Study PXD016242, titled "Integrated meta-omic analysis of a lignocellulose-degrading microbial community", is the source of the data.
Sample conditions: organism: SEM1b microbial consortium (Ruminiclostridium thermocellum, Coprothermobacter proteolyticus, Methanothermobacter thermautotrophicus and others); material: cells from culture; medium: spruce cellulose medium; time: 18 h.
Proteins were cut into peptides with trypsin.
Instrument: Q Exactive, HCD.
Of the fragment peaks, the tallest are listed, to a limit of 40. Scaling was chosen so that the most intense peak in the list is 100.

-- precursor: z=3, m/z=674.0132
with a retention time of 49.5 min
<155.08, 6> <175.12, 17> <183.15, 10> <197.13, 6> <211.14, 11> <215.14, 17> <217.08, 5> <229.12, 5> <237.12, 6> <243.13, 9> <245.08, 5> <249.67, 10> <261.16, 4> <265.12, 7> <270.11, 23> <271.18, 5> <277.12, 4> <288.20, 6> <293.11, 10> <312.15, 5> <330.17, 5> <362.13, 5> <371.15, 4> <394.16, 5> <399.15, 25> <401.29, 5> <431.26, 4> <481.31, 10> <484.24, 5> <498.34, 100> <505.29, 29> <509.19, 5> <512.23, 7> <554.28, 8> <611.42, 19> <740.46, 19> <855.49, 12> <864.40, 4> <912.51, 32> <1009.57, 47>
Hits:
  ELLN[Deamidated]TYEFPGDEIPIIR	95%
PTMs: deamidation on N4; Elemental formula: C93H142N20O30; Calculated mass: 2019.0201 Da; Precursor mass error: -1.1 ppm; Explained intensity: 95%; Species: Acetivibrio thermocellus; Observed mass: 2019.018 Da; Stretches of unproven order: E1-L2, L3-E7
Fragment matches: 155.08 (internal PG); 175.12 (y1); 183.15 (internal IP-CO); 211.14 (internal IP); 215.14 (a2); 217.08 (internal N[Deamidated]T); 229.12 (internal LN[Deamidated]); 237.12 (internal TY-CO); 243.13 (b2); 245.08 (internal DE); 249.67 (y4^2); 265.12 (internal TY); 270.11 (internal PGD); 271.18 (y2-NH3); 277.12 (internal EF); 288.20 (y2); 293.11 (internal YE); 312.15 (internal LN[Deamidated]T-H2O); 330.17 (internal LN[Deamidated]T); 394.16 (internal TYE); 399.15 (internal PGDE); 401.29 (y3); 481.31 (y4-NH3); 498.34 (y4); 505.29 (y9^2); 509.19 (internal N[Deamidated]TYE); 512.23 (internal PGDEI); 554.28 (b5-H2O); 611.42 (y5); 740.46 (y6); 855.49 (y7); 864.40 (b7); 912.51 (y8); 1009.57 (y9)